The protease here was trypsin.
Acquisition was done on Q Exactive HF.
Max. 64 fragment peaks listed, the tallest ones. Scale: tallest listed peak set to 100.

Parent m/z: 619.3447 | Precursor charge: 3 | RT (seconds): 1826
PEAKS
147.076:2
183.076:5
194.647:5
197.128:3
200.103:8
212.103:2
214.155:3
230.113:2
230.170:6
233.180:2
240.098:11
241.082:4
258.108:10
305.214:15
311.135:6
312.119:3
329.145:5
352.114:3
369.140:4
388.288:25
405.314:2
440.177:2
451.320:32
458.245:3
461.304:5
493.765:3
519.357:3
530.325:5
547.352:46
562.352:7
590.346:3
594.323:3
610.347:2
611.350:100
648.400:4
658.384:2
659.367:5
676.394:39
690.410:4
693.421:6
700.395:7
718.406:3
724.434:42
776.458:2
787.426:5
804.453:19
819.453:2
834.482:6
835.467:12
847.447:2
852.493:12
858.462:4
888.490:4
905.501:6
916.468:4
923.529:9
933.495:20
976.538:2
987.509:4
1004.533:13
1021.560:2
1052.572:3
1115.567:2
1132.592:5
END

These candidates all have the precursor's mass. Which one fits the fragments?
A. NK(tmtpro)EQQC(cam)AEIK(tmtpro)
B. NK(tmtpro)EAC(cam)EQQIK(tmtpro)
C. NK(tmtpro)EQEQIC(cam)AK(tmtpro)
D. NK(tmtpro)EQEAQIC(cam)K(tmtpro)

Choose D, NK(tmtpro)EQEAQIC(cam)K(tmtpro). Matched b and y ions stand at 5 for A, 3 for B, 7 for C and 12 for D.

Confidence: firm
Fragment annotation: 611.350 = y2, 547.352 = b2, 724.434 = y3, 676.394 = b3, 451.320 = y1, 933.495 = b5, 804.453 = b4, 305.214 = intact tag, 1004.533 = b6, 835.467 = y4-NH3, 852.493 = y4, 240.098 = internal EQ-H2O, 258.108 = internal EQ, 923.529 = y5, 200.103 = internal AQ, 562.352 = internal K(tmtpro)E, 834.482 = y4-H2O, 905.501 = a5, 311.135 = internal QEA-H2O, 530.325 = b2-NH3, 787.426 = b4-NH3, 329.145 = internal QEA, 1132.592 = b7, 659.367 = b3-NH3, 690.410 = internal K(tmtpro)EQ, 916.468 = b5-NH3, 987.509 = b6-NH3, 648.400 = a3, 1052.572 = y6, 594.323 = y2-NH3, 519.357 = a2, 493.765 = b6-H2O(2+), 458.245 = b5-H2O(2+), 776.458 = a4, 976.538 = a6, 658.384 = b3-H2O, 1115.567 = b7-NH3, 819.453 = internal K(tmtpro)EQE, 230.113 = internal EQ-CO